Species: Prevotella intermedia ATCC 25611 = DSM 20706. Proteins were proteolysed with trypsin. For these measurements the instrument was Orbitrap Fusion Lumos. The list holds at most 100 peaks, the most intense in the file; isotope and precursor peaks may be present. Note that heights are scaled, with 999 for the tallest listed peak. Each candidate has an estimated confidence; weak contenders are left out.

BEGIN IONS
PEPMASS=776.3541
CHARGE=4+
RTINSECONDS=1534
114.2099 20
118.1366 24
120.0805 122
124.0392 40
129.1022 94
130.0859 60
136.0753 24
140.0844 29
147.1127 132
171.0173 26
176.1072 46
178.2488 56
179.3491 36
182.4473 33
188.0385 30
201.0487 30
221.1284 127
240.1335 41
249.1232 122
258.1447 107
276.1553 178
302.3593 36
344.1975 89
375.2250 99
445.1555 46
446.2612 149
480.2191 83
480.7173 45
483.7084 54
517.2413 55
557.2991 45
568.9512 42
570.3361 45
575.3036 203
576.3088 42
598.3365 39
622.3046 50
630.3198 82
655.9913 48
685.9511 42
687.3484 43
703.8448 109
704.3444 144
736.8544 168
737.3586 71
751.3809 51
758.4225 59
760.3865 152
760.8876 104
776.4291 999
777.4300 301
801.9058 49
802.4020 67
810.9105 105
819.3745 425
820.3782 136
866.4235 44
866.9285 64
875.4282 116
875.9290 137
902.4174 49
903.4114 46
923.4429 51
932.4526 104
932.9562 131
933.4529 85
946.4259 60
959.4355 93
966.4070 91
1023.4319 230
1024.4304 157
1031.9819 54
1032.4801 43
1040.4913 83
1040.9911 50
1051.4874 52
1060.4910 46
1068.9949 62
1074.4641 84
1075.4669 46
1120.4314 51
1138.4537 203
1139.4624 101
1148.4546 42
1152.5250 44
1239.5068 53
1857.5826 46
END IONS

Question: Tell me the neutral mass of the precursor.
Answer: The calculation (m/z − 1.00728) × 4 returns 3101.387 Da.

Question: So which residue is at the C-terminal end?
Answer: Lysine, K.

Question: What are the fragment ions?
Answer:
120.0805 → imm(F)
129.1022 → y1-H2O
130.0859 → y1-NH3
147.1127 → y1
221.1284 → a2
249.1232 → b2
258.1447 → y2-H2O
276.1553 → y2
344.1975 → b3-H2O
375.2250 → y3
445.1555 → internal DEEA
446.2612 → y4
483.7084 → y8++
557.2991 → y5-H2O
570.3361 → a5
575.3036 → y5
576.3088 → y5 iso1
598.3365 → b5
630.3198 → b11-H2O++
703.8448 → b12++
704.3444 → y6
751.3809 → b13-H2O++
760.3865 → b13++
760.8876 → b13++ iso1
801.9058 → b14-H2O++
802.4020 → b14-NH3++
810.9105 → b14++
819.3745 → y7
820.3782 → y7 iso1
866.4235 → b15-H2O++
866.9285 → b15-H2O++ iso1
875.4282 → b15++
875.9290 → b15++ iso1
923.4429 → b16-H2O++
932.4526 → b16++
932.9562 → b16++ iso1
933.4529 → b16++ iso2
959.4355 → y9-CH4SO
966.4070 → y8
1023.4319 → y9
1024.4304 → y9 iso1
1031.9819 → b18-NH3++
1032.4801 → b18-NH3++ iso1
1040.4913 → b18++
1040.9911 → b18++ iso1
1060.4910 → b19-NH3++
1068.9949 → b19++
1074.4641 → y10-CH4SO
1075.4669 → y10-CH4SO iso1
1138.4537 → y10
1139.4624 → y10 iso1
1239.5068 → y11

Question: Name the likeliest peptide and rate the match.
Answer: {"FTIVHHNNGKEEITENTDGM[Oxidation]DEEAVEK": 0.99}

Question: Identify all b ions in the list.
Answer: b2, b5, b12, b13, b14, b15, b16, b18 and b19.

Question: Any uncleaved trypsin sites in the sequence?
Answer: n = 1; after K10.

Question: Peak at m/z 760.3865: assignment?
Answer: The ion b13++ accounts for m/z 760.3865: the first 13 residues (FTIVHHNNGKEEI), charge 2+.

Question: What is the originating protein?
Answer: FtsK/SpoIIIE family cell division protein (PIOMA14_II_0668, A0A0T7APX3), residues 234 to 260; the same sequence is also encoded elsewhere (other genes: 10).